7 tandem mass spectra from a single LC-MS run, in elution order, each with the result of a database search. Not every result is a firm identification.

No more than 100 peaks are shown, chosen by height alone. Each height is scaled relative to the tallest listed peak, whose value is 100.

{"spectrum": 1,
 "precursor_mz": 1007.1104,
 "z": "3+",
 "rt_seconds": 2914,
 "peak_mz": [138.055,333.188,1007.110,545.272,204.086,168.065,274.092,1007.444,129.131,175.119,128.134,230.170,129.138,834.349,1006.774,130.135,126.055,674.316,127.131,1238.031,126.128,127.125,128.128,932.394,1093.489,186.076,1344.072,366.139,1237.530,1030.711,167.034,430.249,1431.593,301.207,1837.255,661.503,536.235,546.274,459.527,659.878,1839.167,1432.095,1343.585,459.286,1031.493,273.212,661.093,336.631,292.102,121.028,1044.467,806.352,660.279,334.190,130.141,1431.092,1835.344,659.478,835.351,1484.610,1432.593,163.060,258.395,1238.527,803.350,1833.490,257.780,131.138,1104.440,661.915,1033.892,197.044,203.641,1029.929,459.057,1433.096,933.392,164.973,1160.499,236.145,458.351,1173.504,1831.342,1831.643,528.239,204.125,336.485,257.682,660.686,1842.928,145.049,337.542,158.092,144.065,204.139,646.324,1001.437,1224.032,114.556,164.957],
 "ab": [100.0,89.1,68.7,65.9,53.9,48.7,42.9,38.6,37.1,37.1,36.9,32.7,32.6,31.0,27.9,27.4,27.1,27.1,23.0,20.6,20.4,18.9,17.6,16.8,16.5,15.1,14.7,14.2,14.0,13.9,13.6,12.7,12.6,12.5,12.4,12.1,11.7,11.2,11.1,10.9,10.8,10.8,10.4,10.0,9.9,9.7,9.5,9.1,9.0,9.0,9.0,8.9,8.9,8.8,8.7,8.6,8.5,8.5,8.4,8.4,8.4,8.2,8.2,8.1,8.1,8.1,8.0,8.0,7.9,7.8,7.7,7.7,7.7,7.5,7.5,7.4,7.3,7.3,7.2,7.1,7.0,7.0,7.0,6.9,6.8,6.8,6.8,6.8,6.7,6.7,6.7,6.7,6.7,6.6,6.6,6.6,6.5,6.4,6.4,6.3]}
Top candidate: (tmt)-AEDEC(cam)PSAAAASGAPGSRGDEEEPDSAR with an M+1 precursor, 0.99
Mods: a TMT 6/10/11-plex tag on the N-terminus and carbamidomethylation on C5; Theoretical neutral mass: 3017.3108 Da; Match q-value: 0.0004; Source protein: PRKC apoptosis WT1 regulator protein (Pawr, Q925B0); Species: Mus musculus; Stretches of unproven order: S7-A9, A10-R18, G19-D20, P24-D25, S26-A27
Assignments:
  126.128 reporter
  127.125 reporter
  127.131 reporter
  128.128 reporter
  128.134 reporter
  129.131 reporter
  129.138 reporter
  130.135 reporter
  130.141 reporter
  131.138 reporter
  158.092 y1-NH3
  175.119 y1
  230.170 tag ion
  273.212 a1
  301.207 b1
  333.188 y3
  334.190 y3 isotope
  430.249 b2
  528.239 y5-NH3
  545.272 b3
  546.274 b3 isotope
  646.324 a4
  674.316 b4
  803.350 y7
  806.352 y16-H2O²⁺
  834.349 b5
  835.351 b5 isotope
  932.394 y8
  933.392 y8 isotope
  1006.774 precursor³⁺
  1007.110 precursor³⁺ isotope
  1007.444 precursor³⁺ 2nd isotope
  1044.467 y22²⁺
  1104.440 y10
  1160.499 b9
  1237.530 b23²⁺
  1238.031 b23²⁺ isotope
  1238.527 b23²⁺ 2nd isotope
  1484.610 y14-NH3

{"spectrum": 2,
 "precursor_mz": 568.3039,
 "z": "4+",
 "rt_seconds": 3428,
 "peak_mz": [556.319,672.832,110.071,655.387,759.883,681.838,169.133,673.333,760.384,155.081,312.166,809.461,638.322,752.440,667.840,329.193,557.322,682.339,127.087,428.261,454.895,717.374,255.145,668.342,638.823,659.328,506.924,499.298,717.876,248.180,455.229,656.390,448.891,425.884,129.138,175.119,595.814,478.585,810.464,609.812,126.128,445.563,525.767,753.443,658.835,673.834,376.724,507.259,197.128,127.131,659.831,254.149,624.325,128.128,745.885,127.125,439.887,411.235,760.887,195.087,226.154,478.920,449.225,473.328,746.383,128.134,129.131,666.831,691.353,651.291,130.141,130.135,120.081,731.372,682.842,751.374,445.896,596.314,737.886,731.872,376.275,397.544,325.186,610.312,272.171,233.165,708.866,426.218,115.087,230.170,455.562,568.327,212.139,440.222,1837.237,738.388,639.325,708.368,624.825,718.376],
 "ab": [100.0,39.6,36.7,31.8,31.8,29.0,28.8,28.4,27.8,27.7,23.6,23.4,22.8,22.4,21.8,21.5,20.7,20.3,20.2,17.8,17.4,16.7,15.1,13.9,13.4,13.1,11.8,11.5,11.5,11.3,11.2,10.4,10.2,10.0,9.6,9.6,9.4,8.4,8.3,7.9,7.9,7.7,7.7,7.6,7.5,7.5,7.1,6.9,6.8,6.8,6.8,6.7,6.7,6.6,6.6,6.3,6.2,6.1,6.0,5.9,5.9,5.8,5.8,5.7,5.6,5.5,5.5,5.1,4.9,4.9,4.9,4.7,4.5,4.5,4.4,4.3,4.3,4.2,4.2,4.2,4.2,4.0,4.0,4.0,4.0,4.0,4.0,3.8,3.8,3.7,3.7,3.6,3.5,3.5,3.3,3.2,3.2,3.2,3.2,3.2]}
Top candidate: (tmt)-HGNRGEP(ox)GPAGSVGPVGAVGPR, 0.65
Assignments:
  110.071 imm(H)
  126.128 reporter
  127.087 int(GP-CO)
  127.125 reporter
  127.131 reporter
  128.128 reporter
  128.134 reporter
  129.131 reporter
  129.138 reporter
  130.135 reporter
  130.141 reporter
  155.081 int(GP)
  169.133 int(PV-CO)
  175.119 y1
  197.128 int(PV)
  230.170 tag ion
  254.149 int(VGP)
  255.145 y2-NH3
  272.171 y2
  312.166 y3-NH3
  325.186 int(PVGA)
  329.193 y3
  376.724 y8²⁺
  411.235 y4-NH3
  425.884 b11³⁺
  426.218 b11³⁺ isotope
  428.261 y4
  454.895 b12³⁺
  455.229 b12³⁺ isotope
  455.562 b12³⁺ 2nd isotope
  499.298 y5
  506.924 b14³⁺
  507.259 b14³⁺ isotope
  525.767 b8²⁺
  556.319 y6
  557.322 y6 isotope
  609.812 b10²⁺
  610.312 b10²⁺ isotope
  638.322 b11²⁺
  638.823 b11²⁺ isotope
  639.325 b11²⁺ 2nd isotope
  655.387 y7
  656.390 y7 isotope
  672.832 b12-H2O²⁺
  673.333 b12-H2O²⁺ isotope
  673.834 b12-H2O²⁺ 2nd isotope
  681.838 b12²⁺
  682.339 b12²⁺ isotope
  682.842 b12²⁺ 2nd isotope
  731.372 b13²⁺
  731.872 b13²⁺ isotope
  751.374 b14-NH3²⁺
  752.440 y8
  753.443 y8 isotope
  759.883 b14²⁺
  760.384 b14²⁺ isotope
  760.887 b14²⁺ 2nd isotope
  809.461 y9
  810.464 y9 isotope

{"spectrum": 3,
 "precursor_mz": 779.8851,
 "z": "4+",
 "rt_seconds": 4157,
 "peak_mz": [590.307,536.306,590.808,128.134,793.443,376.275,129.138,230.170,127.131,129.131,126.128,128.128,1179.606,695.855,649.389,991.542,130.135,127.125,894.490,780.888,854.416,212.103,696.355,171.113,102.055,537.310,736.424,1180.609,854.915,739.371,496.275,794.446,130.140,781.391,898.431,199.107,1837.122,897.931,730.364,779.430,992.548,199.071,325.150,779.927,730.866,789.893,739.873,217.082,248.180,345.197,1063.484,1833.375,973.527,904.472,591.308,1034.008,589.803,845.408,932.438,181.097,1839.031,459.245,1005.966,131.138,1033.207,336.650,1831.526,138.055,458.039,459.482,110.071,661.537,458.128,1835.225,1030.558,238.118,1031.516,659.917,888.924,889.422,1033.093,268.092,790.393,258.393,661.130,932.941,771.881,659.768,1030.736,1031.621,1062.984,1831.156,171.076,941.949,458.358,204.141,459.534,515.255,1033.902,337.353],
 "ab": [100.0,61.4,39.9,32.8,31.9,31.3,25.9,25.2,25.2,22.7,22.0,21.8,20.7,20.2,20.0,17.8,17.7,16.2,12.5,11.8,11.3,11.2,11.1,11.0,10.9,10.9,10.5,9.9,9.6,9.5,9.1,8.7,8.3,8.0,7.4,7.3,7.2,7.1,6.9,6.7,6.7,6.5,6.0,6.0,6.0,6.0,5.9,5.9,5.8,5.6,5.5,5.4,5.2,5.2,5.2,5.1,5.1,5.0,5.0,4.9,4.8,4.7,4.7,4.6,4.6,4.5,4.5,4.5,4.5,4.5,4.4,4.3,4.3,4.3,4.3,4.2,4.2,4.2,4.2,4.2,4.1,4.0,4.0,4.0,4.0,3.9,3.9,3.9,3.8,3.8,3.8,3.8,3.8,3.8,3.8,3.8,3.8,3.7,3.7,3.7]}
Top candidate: (tmt)-DK(tmt)TC(cam)TDPNSTESSENPTGSLC(cam)K(tmt) with an M+1 precursor, 0.98
Mods: a TMT 6/10/11-plex tag on the N-terminus, a TMT 6/10/11-plex tag on K2, carbamidomethylation on C4, carbamidomethylation on C21 and a TMT 6/10/11-plex tag on K22; Theoretical neutral mass: 3114.5054 Da; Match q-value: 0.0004; Source protein: Formin-binding protein 4 (Fnbp4, Q6ZQ03); Species: Mus musculus; Stretches of unproven order: K2-D6, P7-N8, S13-E14
Assignments:
  102.055 imm(E)
  126.128 reporter
  127.125 reporter
  127.131 reporter
  128.128 reporter
  128.134 reporter
  129.131 reporter
  129.138 reporter
  130.135 reporter
  130.140 reporter
  131.138 reporter
  171.113 int(PT-CO)
  181.097 int(PT-H2O)
  199.071 int(TD-H2O)
  199.107 int(PT)
  212.103 int(PN)
  217.082 int(TD)
  230.170 tag ion
  345.197 b1
  376.275 y1
  496.275 y7²⁺
  536.306 y2
  537.310 y2 isotope
  590.307 b6²⁺
  590.808 b6²⁺ isotope
  591.308 b6²⁺ 2nd isotope
  649.389 y3
  695.855 b8²⁺
  696.355 b8²⁺ isotope
  730.364 b9-H2O²⁺
  730.866 b9-H2O²⁺ isotope
  736.424 y4
  739.371 b9²⁺
  739.873 b9²⁺ isotope
  789.893 b10²⁺
  790.393 b10²⁺ isotope
  793.443 y5
  794.446 y5 isotope
  845.408 b11-H2O²⁺
  854.416 b11²⁺
  854.915 b11²⁺ isotope
  888.924 b12-H2O²⁺
  889.422 b12-H2O²⁺ isotope
  894.490 y6
  897.931 b12²⁺
  898.431 b12²⁺ isotope
  932.438 b13-H2O²⁺
  932.941 b13-H2O²⁺ isotope
  973.527 y7-H2O
  991.542 y7
  992.548 y7 isotope
  1005.966 b14²⁺
  1062.984 b15²⁺
  1063.484 b15²⁺ isotope
  1179.606 b6
  1180.609 b6 isotope

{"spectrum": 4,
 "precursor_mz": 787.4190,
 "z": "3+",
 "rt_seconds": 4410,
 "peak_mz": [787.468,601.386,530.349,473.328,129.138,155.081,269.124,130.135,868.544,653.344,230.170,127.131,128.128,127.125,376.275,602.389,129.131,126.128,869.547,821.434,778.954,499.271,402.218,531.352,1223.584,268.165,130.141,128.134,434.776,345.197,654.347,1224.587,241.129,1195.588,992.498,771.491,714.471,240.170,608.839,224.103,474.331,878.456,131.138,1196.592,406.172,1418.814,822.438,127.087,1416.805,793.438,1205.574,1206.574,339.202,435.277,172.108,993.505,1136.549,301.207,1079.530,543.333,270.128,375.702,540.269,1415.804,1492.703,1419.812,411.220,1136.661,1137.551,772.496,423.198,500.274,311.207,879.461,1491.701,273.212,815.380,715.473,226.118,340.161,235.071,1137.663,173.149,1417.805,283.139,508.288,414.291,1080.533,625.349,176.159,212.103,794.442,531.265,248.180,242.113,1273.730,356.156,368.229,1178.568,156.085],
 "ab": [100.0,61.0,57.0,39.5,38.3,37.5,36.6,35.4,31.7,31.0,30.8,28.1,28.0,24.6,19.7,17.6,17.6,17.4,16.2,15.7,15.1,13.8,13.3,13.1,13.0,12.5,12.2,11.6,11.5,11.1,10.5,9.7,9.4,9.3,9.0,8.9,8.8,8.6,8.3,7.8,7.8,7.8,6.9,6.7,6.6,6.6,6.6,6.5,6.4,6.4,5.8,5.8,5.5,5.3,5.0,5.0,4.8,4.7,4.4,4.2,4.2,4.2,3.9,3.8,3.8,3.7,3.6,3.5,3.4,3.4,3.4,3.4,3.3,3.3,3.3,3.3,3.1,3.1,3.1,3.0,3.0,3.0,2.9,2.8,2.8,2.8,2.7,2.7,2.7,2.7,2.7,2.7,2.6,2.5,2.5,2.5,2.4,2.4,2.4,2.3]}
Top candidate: (tmt)-DGPPGPAGNSGSPGNPGIAGPK(tmt) with an M+1 precursor, 0.99
Mods: a TMT 6/10/11-plex tag on the N-terminus and a TMT 6/10/11-plex tag on K22; Theoretical neutral mass: 2358.2334 Da; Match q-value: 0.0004; Source protein: Collagen alpha-1(III) chain (Col3a1, P08121); Species: Mus musculus; Stretches of unproven order: P4-G5, P6-A7, P13-N15
Assignments:
  126.128 reporter
  127.087 int(GP-CO)
  127.125 reporter
  127.131 reporter
  128.128 reporter
  128.134 reporter
  129.131 reporter
  129.138 reporter
  130.135 reporter
  130.141 reporter
  131.138 reporter
  155.081 int(GP)
  156.085 int(GP) isotope
  212.103 int(NP)
  224.103 int(GSP-H2O)
  226.118 int(GPA)
  230.170 tag ion
  242.113 int(GSP)
  268.165 int(PGI)
  269.124 int(PGN)
  270.128 int(PGN) isotope
  283.139 int(GPAG)
  339.202 int(PGIA)
  340.161 int(PAGN)
  345.197 b1
  356.156 int(SPGN)
  376.275 y1
  402.218 b2
  423.198 int(PGNPG)
  434.776 y7²⁺
  435.277 y7²⁺ isotope
  473.328 y2
  474.331 y2 isotope
  499.271 b3
  500.274 b3 isotope
  530.349 y3
  531.352 y3 isotope
  601.386 y4
  602.389 y4 isotope
  625.349 a5
  653.344 b5
  654.347 b5 isotope
  714.471 y5
  715.473 y5 isotope
  771.491 y6
  772.496 y6 isotope
  793.438 a7
  794.442 a7 isotope
  821.434 b7
  822.438 b7 isotope
  868.544 y7
  869.547 y7 isotope
  878.456 b8
  879.461 b8 isotope
  992.498 b9
  993.505 b9 isotope
  1079.530 b10
  1080.533 b10 isotope
  1136.549 b11
  1136.661 y10
  1137.551 b11 isotope
  1137.663 y10 isotope
  1195.588 a12
  1196.592 a12 isotope
  1205.574 b12-H2O
  1206.574 b12-H2O isotope
  1223.584 b12
  1224.587 b12 isotope
  1491.701 b15
  1492.703 b15 isotope

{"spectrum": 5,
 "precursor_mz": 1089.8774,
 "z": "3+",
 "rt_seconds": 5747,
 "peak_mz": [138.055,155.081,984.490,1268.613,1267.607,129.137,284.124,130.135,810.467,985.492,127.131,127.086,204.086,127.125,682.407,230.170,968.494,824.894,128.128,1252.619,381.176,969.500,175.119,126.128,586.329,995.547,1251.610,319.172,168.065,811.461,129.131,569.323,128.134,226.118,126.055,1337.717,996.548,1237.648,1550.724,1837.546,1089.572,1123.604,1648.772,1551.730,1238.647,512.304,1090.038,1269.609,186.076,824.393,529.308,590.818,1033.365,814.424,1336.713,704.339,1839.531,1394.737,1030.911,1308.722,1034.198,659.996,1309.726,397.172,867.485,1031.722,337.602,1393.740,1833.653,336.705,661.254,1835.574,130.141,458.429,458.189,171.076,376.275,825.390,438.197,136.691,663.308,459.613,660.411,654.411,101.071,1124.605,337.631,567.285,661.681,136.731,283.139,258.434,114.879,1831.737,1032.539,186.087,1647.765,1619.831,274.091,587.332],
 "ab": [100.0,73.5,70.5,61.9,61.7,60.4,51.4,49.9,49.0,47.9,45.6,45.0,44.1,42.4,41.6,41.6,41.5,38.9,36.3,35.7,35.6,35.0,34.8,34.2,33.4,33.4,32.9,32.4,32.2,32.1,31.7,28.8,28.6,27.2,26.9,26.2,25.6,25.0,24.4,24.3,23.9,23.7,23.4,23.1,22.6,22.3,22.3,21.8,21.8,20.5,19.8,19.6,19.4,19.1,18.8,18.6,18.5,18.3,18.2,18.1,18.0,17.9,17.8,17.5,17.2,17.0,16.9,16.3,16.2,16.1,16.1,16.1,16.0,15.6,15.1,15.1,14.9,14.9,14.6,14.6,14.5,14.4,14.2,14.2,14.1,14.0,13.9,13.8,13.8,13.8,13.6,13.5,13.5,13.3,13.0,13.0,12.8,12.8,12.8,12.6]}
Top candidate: (tmt)-GPQGLQGQQGGVGPAGPPGEPGEP(ox)GPMGPIGSR with an M+2 precursor, 0.50 or (tmt)-GPQGLQGQQGGVGPAGPPGEP(ox)GEPGPMGPIGSR with an M+2 precursor, 0.40 or (tmt)-GPQGLQGQQGGVGPAGPP(ox)GEPGEPGPMGPIGSR with an M+2 precursor, 0.05
The doubt is over which residue is modified.
Source protein: Collagen alpha-2(V) chain (Col5a2, Q3U962); Species: Mus musculus
Assignments (first sequence):
  101.071 imm(Q)
  126.128 reporter
  127.125 reporter
  127.131 reporter
  128.128 reporter
  128.134 reporter
  129.131 reporter
  129.137 reporter
  130.135 reporter
  130.141 reporter
  175.119 y1
  226.118 int(GPA)
  230.170 tag ion
  283.139 int(PQG)
  284.124 int(PGE)
  319.172 y3
  381.176 int(PPGE)
  397.172 int(PGEP(ox))
  438.197 int(PGEPG)
  512.304 b3
  529.308 y5
  569.323 b4
  586.329 y6
  587.332 y6 isotope
  654.411 a5
  682.407 b5
  810.467 b6
  814.424 y8
  824.393 y17²⁺
  824.894 y17²⁺ isotope
  825.390 y17²⁺ 2nd isotope
  867.485 b7
  984.490 y10
  985.492 y10 isotope
  995.547 b8
  996.548 b8 isotope
  1123.604 b9
  1124.605 b9 isotope
  1237.648 b11
  1238.647 b11 isotope
  1267.607 y13
  1268.613 y13 isotope
  1269.609 y13 2nd isotope
  1308.722 a12
  1309.726 a12 isotope
  1336.713 b12
  1337.717 b12 isotope
  1393.740 b13
  1394.737 b13 isotope
  1550.724 y16
  1551.730 y16 isotope
  1647.765 y17
  1648.772 y17 isotope

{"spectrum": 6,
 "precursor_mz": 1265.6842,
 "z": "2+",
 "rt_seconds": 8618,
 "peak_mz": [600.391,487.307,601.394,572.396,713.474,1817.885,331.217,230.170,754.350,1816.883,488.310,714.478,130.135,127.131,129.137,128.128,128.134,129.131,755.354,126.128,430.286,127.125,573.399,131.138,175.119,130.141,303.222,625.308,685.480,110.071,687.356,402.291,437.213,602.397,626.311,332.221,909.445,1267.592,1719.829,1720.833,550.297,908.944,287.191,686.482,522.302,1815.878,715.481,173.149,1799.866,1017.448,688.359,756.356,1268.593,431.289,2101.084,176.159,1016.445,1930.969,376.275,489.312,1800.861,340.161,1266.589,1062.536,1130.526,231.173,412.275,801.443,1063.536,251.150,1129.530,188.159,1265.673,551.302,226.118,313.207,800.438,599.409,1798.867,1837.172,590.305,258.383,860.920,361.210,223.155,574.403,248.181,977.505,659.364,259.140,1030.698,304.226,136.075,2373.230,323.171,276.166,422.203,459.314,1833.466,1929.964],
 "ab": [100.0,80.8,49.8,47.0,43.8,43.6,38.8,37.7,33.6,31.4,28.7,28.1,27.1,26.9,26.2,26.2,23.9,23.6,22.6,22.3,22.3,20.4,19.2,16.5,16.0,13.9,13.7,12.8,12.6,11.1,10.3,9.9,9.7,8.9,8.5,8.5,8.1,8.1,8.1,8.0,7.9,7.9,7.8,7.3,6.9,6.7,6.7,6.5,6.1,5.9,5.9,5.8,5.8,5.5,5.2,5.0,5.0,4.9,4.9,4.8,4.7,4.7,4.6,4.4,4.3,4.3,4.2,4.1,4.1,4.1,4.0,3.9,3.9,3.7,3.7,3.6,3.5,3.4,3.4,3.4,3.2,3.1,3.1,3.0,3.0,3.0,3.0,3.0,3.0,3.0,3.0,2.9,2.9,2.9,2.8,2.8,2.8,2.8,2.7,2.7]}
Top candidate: (tmt)-TVGLLPPQNIHIFDEWYTR with an M+2 precursor, 0.95
Mods: a TMT 6/10/11-plex tag on the N-terminus; Theoretical neutral mass: 2527.3426 Da; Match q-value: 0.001; Source protein: Collagen alpha-1(XII) chain (Col12a1, Q60847); Species: Mus musculus; Stretches of unproven order: P6-H11, F13-D14, W16-Y17
Assignments:
  110.071 imm(H)
  126.128 reporter
  127.125 reporter
  127.131 reporter
  128.128 reporter
  128.134 reporter
  129.131 reporter
  129.137 reporter
  130.135 reporter
  130.141 reporter
  131.138 reporter
  136.075 imm(Y)
  175.119 y1
  223.155 int(IH-CO)
  226.118 int(PQ)
  230.170 tag ion
  231.173 tag ion isotope
  251.150 int(IH)
  259.140 y2-NH3
  276.166 y2
  303.222 a1
  304.226 a1 isotope
  323.171 int(PPQ)
  331.217 b1
  332.221 b1 isotope
  340.161 int(PQN)
  402.291 a2
  412.275 b2-H2O
  422.203 y3-NH3
  430.286 b2
  431.289 b2 isotope
  437.213 int(PPQN)
  459.314 a3
  487.307 b3
  488.310 b3 isotope
  489.312 b3 2nd isotope
  550.297 int(PPQNI)
  551.302 int(PPQNI) isotope
  572.396 a4
  573.399 a4 isotope
  574.403 a4 2nd isotope
  590.305 int(PQNIH)
  600.391 b4
  601.394 b4 isotope
  602.397 b4 2nd isotope
  625.308 y4
  626.311 y4 isotope
  685.480 a5
  686.482 a5 isotope
  687.356 int(PPQNIH)
  688.359 int(PPQNIH) isotope
  713.474 b5
  714.478 b5 isotope
  715.481 b5 2nd isotope
  754.350 y5
  755.354 y5 isotope
  756.356 y5 2nd isotope
  1016.445 y7
  1017.448 y7 isotope
  1129.530 y8
  1130.526 y8 isotope
  1798.867 y14-NH3
  1799.866 y14-NH3 isotope
  1800.861 y14-NH3 2nd isotope
  1815.878 y14
  1816.883 y14 isotope
  1817.885 y14 2nd isotope

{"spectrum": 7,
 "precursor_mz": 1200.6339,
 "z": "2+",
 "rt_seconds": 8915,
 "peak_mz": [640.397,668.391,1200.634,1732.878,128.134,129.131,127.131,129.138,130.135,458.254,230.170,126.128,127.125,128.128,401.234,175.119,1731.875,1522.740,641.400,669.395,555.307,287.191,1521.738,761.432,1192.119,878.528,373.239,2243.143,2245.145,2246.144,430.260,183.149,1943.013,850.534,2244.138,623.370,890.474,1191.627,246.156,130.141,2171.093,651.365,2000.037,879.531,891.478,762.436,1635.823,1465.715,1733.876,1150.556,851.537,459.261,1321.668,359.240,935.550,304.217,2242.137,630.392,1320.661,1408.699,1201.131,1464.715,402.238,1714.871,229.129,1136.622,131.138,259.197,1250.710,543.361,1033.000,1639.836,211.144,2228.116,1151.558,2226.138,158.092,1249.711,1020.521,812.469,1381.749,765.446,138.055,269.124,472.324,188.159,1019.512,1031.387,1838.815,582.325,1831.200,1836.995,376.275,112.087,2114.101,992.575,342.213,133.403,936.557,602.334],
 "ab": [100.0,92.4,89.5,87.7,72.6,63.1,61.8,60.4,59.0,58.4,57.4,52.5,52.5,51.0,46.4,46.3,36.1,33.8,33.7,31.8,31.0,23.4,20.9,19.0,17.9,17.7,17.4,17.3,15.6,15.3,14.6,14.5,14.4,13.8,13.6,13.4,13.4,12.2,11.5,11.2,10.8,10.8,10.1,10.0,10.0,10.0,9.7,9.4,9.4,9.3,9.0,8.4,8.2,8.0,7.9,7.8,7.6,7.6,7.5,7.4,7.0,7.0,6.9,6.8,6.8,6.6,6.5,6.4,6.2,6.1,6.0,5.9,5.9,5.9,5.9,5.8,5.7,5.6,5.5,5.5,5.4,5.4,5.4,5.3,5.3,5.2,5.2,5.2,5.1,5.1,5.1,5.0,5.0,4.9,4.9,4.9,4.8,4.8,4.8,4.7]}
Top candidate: (tmt)-GNGPLPLGGSGLMEEMSALLAR with an M+1 precursor, 0.99
Mods: a TMT 6/10/11-plex tag on the N-terminus; Theoretical neutral mass: 2398.2551 Da; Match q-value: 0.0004; Source protein: Protein enabled homolog (Enah, Q03173); Species: Mus musculus; Stretches of unproven order: none
Assignments:
  112.087 imm(R-NH3)
  126.128 reporter
  127.125 reporter
  127.131 reporter
  128.128 reporter
  128.134 reporter
  129.131 reporter
  129.138 reporter
  130.135 reporter
  130.141 reporter
  131.138 reporter
  158.092 y1-NH3
  175.119 y1
  183.149 int(PL-CO)
  211.144 int(PL)
  229.129 y2-NH3
  230.170 tag ion
  246.156 y2
  259.197 a1
  269.124 int(NGP)
  287.191 b1
  342.213 y3-NH3
  359.240 y3
  373.239 a2
  401.234 b2
  402.238 b2 isotope
  430.260 a3
  458.254 b3
  459.261 b3 isotope
  472.324 y4
  543.361 y5
  555.307 b4
  630.392 y6
  640.397 a5
  641.400 a5 isotope
  651.365 b5-NH3
  668.391 b5
  669.395 b5 isotope
  761.432 y7
  762.436 y7 isotope
  765.446 b6
  850.534 a7
  851.537 a7 isotope
  878.528 b7
  879.531 b7 isotope
  890.474 y8
  891.478 y8 isotope
  935.550 b8
  936.557 b8 isotope
  992.575 b9
  1019.512 y9
  1020.521 y9 isotope
  1136.622 b11
  1150.556 y10
  1151.558 y10 isotope
  1191.627 precursor-NH3²⁺
  1192.119 precursor-NH3²⁺ isotope
  1249.711 b12
  1250.710 b12 isotope
  1320.661 y12
  1321.668 y12 isotope
  1464.715 y14
  1465.715 y14 isotope
  1521.738 y15
  1522.740 y15 isotope
  1731.875 y17
  1732.878 y17 isotope
  1733.876 y17 2nd isotope

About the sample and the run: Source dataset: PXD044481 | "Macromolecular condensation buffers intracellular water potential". The specimen is from Mus musculus. Sample details: material: primary lung fibroblasts; tmt channels: control, hypoosmotic, hyperosmotic, low temperature, high temperature (duplicates) mixed in one run. enzyme=trypsin. Data were collected with HCD fragmentation on Q Exactive.